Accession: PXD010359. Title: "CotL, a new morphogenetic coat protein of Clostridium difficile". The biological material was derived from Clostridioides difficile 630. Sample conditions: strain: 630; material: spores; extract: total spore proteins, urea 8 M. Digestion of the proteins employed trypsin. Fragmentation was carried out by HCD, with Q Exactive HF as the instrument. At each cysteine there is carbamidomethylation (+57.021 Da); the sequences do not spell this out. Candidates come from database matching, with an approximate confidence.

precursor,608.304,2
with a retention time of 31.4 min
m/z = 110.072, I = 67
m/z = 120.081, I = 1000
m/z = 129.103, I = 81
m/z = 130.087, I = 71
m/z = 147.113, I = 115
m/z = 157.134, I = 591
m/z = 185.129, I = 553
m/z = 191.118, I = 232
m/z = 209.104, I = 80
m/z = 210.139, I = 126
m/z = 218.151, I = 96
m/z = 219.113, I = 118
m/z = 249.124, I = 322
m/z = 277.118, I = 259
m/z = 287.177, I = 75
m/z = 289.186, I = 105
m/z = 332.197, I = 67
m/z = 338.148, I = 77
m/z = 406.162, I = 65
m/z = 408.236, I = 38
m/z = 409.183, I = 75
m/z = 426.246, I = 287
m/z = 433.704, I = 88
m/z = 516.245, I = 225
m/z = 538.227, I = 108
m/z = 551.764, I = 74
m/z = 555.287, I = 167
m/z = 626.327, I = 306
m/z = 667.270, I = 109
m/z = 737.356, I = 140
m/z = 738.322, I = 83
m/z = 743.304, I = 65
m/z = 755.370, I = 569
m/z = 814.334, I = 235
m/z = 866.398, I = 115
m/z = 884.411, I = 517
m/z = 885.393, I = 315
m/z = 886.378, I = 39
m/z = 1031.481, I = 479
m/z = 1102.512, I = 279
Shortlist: {"IAFEEAEHAAK": "near certain, 99%"}
Modified residues: none
Formula: C54H82N14O18
Calculated mass: 1214.5932 Da
Share of listed intensity explained: 86%
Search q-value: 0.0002
Species: Clostridioides difficile
Order not fixed by the main ion series: none
Assigned peaks:
imm(H)	110.072
imm(F)	120.081
y1-H2O	129.103
y1-NH3	130.087
y1	147.113
a2	157.134
b2	185.129
int(AF-CO)	191.118
int(HA)	209.104
y2	218.151
int(AF)	219.113
int(FE-CO)	249.124
int(FE)	277.118
y3	289.186
b3	332.197
int(AEH)	338.148
int(FEE)	406.162
y4-H2O	408.236
int(AEHA)	409.183
y4	426.246
y8-H2O(2+)	433.704
y9(2+)	516.245
y10(2+)	551.764
y5	555.287
y6	626.327
y7-H2O	737.356
y7	755.370
y8-H2O	866.398
y8	884.411
y9	1031.481
y10	1102.512